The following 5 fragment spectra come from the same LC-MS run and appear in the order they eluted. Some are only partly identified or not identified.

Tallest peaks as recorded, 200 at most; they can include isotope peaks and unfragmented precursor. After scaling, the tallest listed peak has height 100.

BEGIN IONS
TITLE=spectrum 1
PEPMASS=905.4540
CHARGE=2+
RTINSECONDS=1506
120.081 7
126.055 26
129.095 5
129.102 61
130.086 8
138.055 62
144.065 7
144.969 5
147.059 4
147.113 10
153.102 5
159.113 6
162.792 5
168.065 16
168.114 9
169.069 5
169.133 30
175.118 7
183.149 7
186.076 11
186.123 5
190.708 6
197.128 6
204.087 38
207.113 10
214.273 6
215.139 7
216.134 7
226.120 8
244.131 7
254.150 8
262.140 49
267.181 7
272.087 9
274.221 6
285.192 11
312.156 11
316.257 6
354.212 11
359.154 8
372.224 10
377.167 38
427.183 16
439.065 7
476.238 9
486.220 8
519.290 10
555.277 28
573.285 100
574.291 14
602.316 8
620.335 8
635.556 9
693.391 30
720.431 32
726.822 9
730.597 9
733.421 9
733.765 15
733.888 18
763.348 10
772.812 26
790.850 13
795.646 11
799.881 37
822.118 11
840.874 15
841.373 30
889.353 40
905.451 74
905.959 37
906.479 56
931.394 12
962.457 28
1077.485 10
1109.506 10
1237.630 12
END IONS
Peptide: KGVSFTIDC[Carbamidomethyl]SK[Methyl]PVDDK
Confidence: 0.90
Alternative assignments: nothing close
Precursor neutral mass: 1808.893 Da
What each peak is: 120.081 F immonium, 129.102 y1-H2O, 130.086 y1-NH3, 147.113 y1, 168.114 b2-H2O, 186.123 b2, 244.131 y2-H2O, 262.140 y2, 267.181 b3-H2O, 285.192 b3, 312.156 internal PVD, 354.212 b4-H2O, 359.154 y3-H2O, 372.224 b4, 377.167 y3, 427.183 internal PVDD, 476.238 y4, 519.290 b5, 555.277 y5-H2O, 573.285 y5, 574.291 y5 isotope, 620.335 b6, 733.421 b7, 905.451 p++, 905.959 p++ isotope, 962.457 y8, 1077.485 y9, 1237.630 b11

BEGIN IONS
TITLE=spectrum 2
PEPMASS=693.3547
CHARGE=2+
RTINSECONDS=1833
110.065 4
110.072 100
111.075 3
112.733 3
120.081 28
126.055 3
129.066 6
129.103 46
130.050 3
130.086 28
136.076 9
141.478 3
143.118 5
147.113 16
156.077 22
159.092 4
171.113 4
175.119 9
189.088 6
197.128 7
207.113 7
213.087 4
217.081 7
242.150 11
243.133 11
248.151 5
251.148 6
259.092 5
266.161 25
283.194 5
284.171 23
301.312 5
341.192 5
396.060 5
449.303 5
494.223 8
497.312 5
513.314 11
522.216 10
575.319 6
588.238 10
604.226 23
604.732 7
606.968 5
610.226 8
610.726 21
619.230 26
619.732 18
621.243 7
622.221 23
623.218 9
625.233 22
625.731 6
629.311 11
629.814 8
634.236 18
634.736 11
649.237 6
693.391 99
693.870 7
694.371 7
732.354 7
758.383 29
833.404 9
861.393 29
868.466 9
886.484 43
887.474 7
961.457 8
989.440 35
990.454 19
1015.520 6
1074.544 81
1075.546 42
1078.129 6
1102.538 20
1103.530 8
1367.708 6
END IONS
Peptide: AGLEEPLEQIHK + a sodium ion in place of a proton (+21.982 Da) (site open)
Confidence: 0.90
Alternative assignments: nothing close
Precursor neutral mass: 1384.695 Da
What each peak is: 110.072 H immonium, 111.075 H immonium isotope, 129.066 b2, 129.103 y1-H2O, 130.086 y1-NH3, 147.113 y1, 242.150 b3, 266.161 y2-H2O, 284.171 y2, 494.223 a5, 522.216 b5, 732.354 b7, 833.404 a8, 861.393 b8, 1015.520 y8, 1074.544 a10, 1075.546 a10 isotope, 1102.538 b10

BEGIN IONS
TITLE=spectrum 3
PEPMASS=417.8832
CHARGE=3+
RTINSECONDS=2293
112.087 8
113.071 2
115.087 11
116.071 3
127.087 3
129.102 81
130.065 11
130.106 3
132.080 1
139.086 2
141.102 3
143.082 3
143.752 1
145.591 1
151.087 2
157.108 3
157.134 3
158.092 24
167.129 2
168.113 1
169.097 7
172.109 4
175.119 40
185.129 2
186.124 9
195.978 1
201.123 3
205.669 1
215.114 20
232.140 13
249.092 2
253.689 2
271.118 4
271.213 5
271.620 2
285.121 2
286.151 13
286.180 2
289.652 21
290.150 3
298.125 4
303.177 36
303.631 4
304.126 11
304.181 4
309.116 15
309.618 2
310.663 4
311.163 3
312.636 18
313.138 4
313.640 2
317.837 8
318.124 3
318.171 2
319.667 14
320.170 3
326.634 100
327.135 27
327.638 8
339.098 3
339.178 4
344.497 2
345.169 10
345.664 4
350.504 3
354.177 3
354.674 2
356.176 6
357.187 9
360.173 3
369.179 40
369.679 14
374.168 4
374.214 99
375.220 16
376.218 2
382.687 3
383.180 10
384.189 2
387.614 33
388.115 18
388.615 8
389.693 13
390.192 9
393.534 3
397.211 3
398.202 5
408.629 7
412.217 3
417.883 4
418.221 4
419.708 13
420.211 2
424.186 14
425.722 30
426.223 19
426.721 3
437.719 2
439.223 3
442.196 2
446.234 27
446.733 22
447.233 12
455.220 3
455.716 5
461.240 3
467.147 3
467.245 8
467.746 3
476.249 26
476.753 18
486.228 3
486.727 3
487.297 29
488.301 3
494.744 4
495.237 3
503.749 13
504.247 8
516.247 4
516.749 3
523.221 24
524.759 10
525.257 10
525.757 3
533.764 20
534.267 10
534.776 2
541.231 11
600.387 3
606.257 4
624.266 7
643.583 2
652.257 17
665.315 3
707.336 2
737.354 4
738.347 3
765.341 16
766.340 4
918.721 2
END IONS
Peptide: GKDLAELIAAGR + a calcium ion in place of two protons (+37.947 Da) (site open)
Confidence: 0.90
Alternative assignments: nothing close
Precursor neutral mass: 1250.628 Da
What each peak is: 112.087 R-NH3 immonium, 115.087 internal AA-CO, 143.082 internal AA, 157.108 y1-H2O, 157.134 internal LA-CO, 158.092 y1-NH3, 168.113 b2-H2O, 169.097 b2-NH3, 175.119 y1, 185.129 internal LA, 186.124 b2, 215.114 y2-NH3, 232.140 y2, 286.151 y3-NH3, 303.177 y3, 304.181 y3 isotope, 317.837 y9+++, 318.124 b6-NH3++, 318.171 y9+++ isotope, 326.634 b6++, 327.135 b6++ isotope, 327.638 b6++ 2nd isotope, 356.176 y10+++, 357.187 y4-NH3, 374.168 b7-H2O++, 374.214 y4, 375.220 y4 isotope, 383.180 b7++, 384.189 y7++, 397.211 b4-NH3, 417.883 p+++, 418.221 p+++ isotope, 419.708 y8++, 420.211 y8++ isotope, 467.147 internal DLAE[Cation:Ca], 467.245 y9-H2O++, 467.746 y9-H2O++ isotope, 476.249 y9++, 476.753 y9++ isotope, 487.297 y5, 488.301 y5 isotope, 524.759 y10-H2O++, 525.257 y10-H2O++ isotope, 525.757 y10-H2O++ 2nd isotope, 533.764 y10++, 534.267 y10++ isotope, 600.387 y6, 624.266 a6, 652.257 b6, 737.354 a7, 765.341 b7, 766.340 b7 isotope

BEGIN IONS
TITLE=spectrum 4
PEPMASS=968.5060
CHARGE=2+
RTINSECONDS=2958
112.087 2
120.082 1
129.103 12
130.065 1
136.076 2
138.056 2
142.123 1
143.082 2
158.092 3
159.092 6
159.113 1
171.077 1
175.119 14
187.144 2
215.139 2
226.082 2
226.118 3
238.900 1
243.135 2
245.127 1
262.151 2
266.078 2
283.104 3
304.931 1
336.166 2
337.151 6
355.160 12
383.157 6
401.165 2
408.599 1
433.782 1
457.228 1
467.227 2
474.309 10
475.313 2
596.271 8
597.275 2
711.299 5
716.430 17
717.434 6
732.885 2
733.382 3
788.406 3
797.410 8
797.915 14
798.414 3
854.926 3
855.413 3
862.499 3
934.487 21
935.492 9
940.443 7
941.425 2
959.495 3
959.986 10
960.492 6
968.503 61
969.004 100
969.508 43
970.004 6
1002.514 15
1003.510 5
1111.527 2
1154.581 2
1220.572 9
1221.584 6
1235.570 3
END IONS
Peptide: unassigned
Precursor neutral mass: 1934.997 Da

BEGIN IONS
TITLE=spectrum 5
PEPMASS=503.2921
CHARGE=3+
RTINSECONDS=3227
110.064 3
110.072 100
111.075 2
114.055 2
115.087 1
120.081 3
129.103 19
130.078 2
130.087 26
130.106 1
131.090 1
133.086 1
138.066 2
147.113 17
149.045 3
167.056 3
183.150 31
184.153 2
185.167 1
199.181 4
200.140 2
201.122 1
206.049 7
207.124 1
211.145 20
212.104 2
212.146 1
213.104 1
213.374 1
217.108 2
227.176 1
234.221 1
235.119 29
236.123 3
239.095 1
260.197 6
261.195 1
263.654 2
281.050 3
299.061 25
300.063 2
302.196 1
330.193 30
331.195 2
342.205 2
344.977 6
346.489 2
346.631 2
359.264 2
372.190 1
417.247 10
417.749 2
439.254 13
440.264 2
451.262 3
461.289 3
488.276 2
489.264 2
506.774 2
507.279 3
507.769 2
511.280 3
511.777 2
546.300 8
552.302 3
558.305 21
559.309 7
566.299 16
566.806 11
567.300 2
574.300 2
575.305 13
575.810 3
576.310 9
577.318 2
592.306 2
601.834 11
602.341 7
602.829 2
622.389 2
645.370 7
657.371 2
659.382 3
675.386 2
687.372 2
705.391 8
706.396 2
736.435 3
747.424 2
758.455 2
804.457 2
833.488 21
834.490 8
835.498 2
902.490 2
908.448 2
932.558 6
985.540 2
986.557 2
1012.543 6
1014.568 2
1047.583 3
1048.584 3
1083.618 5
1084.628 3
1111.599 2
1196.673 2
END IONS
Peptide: unidentified
Precursor neutral mass: 1506.854 Da

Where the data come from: The sample analysed here came from Arabidopsis thaliana. The study examines how abscisic acid signalling regulates mRNA translation efficiency in Arabidopsis through the RNA-binding proteins GRP7 and GRP8. In this proteomics part, FLAG-tagged ribosomal protein eL18 was immunoprecipitated from transgenic seedlings to identify ribosome-associated proteins, with wild-type Col-0 seedlings as the negative control. Peptides were generated by digestion with trypsin. Peptide fragmentation: HCD.